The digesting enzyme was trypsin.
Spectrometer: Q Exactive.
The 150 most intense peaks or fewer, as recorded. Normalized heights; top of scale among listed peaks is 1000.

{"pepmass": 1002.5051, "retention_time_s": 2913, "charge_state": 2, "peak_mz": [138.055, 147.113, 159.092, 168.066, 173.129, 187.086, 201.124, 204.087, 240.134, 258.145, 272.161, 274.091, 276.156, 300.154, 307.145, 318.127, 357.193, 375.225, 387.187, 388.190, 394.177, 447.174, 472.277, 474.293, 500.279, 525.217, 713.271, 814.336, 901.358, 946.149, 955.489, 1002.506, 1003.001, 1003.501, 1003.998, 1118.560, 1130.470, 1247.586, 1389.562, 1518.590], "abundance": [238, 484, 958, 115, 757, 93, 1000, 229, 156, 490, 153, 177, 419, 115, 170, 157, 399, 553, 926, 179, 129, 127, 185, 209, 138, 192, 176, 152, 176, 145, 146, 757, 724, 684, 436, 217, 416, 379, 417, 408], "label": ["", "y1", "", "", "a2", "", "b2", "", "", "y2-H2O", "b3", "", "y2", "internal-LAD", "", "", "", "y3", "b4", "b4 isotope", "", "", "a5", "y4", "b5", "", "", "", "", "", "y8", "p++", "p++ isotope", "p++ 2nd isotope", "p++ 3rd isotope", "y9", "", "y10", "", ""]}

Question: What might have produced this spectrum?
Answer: {"SLADIEKEYNYGFVVEK": "99%"}